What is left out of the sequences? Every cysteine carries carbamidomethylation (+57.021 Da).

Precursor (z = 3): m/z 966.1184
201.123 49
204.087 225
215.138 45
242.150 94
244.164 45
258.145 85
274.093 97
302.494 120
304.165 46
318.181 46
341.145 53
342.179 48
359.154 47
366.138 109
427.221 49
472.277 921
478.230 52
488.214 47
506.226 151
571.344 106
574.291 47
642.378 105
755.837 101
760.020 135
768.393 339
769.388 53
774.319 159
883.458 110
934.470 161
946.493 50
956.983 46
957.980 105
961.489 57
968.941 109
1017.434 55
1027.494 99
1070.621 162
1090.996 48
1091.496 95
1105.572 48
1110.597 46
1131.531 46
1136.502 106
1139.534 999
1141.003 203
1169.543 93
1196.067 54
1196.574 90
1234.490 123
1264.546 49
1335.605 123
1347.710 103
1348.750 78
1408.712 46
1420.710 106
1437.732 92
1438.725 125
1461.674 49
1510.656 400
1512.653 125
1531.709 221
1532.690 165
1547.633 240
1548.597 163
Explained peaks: [(304.165, "int(VGF)"), (318.181, "int(GFL)"), (341.145, "b4-H2O"), (342.179, "int(PPF)"), (359.154, "b4"), (427.221, "int(PTLD)"), (478.230, "a5"), (488.214, "b5-H2O"), (506.226, "b5"), (755.837, "y12(2+)"), (968.941, "y16(2+)"), (1090.996, "y18(2+)"), (1091.496, "y18(2+) 13C"), (1139.534, "y19(2+)"), (1196.067, "y20(2+)"), (1196.574, "b21(2+)"), (1510.656, "y12")]
Assignment: SDVGFLPPFPTLDPEEKCQAYESNR (0.90)
Elemental formula: C128H190N32O43S
Calculated monoisotopic mass: 2895.3385 Da
Matched intensity: 29%
Source protein: Afamin (AFM, P43652)
Order not shown by the fragments: S1-G4, P8-F9, P10-D13, P14-Y21, E22-R25

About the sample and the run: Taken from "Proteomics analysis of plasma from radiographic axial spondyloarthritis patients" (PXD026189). Origin (species): Homo sapiens. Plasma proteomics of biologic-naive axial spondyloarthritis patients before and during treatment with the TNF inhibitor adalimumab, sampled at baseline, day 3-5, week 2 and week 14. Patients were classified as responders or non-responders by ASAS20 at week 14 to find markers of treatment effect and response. Recorded for this sample: material: depleted plasma; treatment: adalimumab; clinical group: axial spondyloarthritis, responder. The proteins underwent trypsin digestion. Acquisition instrument: Q Exactive HF.